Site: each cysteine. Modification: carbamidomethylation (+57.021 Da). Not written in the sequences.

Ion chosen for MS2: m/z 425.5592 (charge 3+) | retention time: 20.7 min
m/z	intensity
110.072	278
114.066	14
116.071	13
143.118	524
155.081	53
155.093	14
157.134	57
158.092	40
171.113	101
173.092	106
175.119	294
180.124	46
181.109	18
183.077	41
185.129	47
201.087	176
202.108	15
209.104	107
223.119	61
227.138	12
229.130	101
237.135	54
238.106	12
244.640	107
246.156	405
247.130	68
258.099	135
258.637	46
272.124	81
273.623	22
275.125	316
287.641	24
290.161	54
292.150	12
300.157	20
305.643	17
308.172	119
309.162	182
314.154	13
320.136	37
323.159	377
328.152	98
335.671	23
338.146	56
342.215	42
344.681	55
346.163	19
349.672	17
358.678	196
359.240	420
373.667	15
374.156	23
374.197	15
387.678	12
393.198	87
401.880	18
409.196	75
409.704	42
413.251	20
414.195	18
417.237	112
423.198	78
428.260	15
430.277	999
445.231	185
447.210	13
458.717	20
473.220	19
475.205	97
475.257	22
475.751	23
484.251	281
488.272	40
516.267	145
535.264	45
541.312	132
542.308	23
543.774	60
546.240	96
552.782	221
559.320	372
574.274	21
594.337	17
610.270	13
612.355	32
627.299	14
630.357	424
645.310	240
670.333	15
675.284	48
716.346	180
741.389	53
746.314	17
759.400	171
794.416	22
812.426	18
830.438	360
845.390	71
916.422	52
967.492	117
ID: AVHHAEAEALAR
Chance of being right: 99%
Formula: C54H87N19O17 | Protein: Acyl-coenzyme A thioesterase MBLAC2 (MBLAC2, Q68D91) | Observed mass: 1273.656 Da | Stretches of unproven order: none
Assigned peaks: y1 175.119; y2 246.156; y3 359.240; y3(2+) 180.124; y4 430.277; y5 559.320; y6 630.357; y7 759.400; y8 830.438; y9 967.492; y9(2+) 484.251; y10(2+) 552.782; y11(3+) 401.880; b2 171.113; b3 308.172; b4 445.231; b4(2+) 223.119; b5 516.267; b5(2+) 258.637; b6 645.310; b6(2+) 323.159; b7 716.346; b7(2+) 358.678; b8 845.390; b8(2+) 423.198; b9 916.422; b9(2+) 458.717; y1-17 158.092; y2-17 229.130; y3-17 342.215; y4-17 413.251; y5-18 541.312; y7-18 741.389; y8-18 812.426; y10-18(2+) 543.774; b3-18 290.161; b6-18 627.299; b6-18(2+) 314.154; b7-18(2+) 349.672; b8-18(2+) 414.195; a2 143.118; a4 417.237; a5 488.272; int. AL-28 157.134; int. AE-28 173.092; int. HA-28 181.109; int. AE-18 183.077; int. AL 185.129; int. AE 201.087; int. HA 209.104; int. VH 237.135; int. HH-28 247.130; int. AEA 272.124; int. HH 275.125; int. HAE-18 320.136; int. HAE 338.146; int. HHA 346.163; int. HHAE 475.205; imm(H) 110.072

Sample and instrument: In terms of species, the sample is from Homo sapiens. The method of fragmentation was HCD.